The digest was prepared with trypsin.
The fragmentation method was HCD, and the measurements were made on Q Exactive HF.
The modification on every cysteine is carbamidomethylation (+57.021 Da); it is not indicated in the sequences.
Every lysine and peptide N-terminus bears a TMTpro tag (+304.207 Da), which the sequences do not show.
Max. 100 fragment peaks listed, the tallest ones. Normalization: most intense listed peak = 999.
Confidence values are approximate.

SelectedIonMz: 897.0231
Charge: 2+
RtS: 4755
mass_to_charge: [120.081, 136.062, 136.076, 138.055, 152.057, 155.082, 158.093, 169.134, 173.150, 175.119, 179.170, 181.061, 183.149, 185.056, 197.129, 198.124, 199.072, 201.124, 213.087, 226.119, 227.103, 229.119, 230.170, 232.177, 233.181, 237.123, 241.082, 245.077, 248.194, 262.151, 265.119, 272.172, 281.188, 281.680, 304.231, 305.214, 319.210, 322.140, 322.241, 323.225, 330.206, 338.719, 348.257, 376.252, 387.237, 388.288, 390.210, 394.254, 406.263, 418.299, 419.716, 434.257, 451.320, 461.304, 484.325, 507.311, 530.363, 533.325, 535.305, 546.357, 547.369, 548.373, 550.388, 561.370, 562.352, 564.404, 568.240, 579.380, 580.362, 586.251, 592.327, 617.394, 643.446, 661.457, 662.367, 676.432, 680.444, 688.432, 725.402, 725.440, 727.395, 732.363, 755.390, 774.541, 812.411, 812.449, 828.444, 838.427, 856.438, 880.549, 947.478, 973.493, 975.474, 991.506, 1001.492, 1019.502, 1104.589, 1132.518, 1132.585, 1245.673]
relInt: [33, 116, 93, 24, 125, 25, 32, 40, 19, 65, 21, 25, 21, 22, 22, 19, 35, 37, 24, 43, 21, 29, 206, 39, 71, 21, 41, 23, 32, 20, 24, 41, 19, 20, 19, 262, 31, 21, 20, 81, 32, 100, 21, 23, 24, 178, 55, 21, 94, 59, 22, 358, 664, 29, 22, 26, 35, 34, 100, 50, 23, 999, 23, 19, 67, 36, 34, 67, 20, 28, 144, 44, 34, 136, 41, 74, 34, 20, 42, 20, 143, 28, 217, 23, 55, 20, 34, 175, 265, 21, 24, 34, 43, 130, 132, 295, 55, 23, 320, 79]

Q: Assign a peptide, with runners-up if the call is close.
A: ETGYTYILPK (99%)

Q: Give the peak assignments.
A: 136.076 Imm-Y | 237.123 int YT-CO | 265.119 int YT | 305.214 whole tag | 322.140 int TGY | 406.263 a1 | 434.257 b1 | 451.320 y1 | 507.311 a2 | 530.363 y2-H2O | 535.305 b2 | 548.373 y2 | 592.327 b3 | 643.446 y3-H2O | 661.457 y3 | 727.395 a4 | 755.390 b4 | 774.541 y4 | 828.444 a5 | 838.427 b5-H2O | 856.438 b5 | 991.506 a6 | 1001.492 b6-H2O | 1019.502 b6 | 1104.589 a7 | 1132.585 b7 | 1245.673 b8

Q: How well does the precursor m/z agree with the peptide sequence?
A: The error is +2.7 ppm relative to the theoretical m/z of 897.0207.

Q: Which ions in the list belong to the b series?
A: b1, b2, b3, b4, b5, b6, b7 and b8.

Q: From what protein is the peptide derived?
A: Pre-mRNA-processing-splicing factor 8 (Prpf8, Q99PV0), residues 2099 to 2108.

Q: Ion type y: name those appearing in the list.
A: y1, y2, y3 and y4.